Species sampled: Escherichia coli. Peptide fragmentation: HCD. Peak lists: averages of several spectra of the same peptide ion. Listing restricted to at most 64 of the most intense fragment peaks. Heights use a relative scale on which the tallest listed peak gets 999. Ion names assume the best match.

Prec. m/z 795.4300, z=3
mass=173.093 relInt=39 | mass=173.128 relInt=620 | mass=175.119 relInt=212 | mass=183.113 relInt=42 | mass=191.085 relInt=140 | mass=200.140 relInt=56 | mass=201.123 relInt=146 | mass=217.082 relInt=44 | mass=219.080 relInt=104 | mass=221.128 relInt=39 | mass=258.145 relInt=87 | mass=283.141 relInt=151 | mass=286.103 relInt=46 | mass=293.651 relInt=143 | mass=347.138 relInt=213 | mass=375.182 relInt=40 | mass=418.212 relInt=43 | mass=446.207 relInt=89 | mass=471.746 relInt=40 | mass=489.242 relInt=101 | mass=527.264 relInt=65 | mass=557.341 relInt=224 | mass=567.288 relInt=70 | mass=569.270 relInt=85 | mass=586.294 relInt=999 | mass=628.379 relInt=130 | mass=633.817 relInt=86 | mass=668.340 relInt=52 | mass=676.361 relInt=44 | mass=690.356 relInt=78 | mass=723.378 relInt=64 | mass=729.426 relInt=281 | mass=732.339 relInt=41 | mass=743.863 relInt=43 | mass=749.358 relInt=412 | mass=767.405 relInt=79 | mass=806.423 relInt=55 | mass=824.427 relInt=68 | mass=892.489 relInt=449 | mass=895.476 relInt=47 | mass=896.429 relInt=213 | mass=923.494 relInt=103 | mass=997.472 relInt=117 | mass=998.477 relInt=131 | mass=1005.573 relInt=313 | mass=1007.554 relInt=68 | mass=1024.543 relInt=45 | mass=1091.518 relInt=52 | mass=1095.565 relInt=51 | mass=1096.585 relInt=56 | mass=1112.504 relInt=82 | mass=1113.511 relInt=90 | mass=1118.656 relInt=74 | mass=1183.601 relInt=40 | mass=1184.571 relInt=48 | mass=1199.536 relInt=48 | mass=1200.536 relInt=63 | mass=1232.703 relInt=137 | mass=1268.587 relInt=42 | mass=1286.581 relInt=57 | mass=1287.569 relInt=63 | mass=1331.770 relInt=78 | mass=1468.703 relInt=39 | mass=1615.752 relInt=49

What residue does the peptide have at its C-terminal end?
Residue: arginine (R).

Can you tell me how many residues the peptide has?
21 residues.

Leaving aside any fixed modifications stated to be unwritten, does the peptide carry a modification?
Yes. Modification(s): oxidation on M1.

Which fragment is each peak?
y1 175.12, a2 191.09, b2 219.08, b3-CH4SO 283.14, b3 347.14, a4 418.21, b4 446.21, b9 2+ 527.26, y5 557.34, y6 628.38, b11 2+ 633.82, b12 2+ 690.36, y7 729.43, y8 892.49, y9 1005.57, b20-H2O 2+ 1096.59, y10 1118.66, y11 1232.70, y12 1331.77

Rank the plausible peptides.
1. M[+15.9949]AQVVDKHQVNILYTAPTAIR - very high

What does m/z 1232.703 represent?
m/z 1232.703 is labelled y11, which refers to the last 11 residues (NILYTAPTAIR), charge 1+.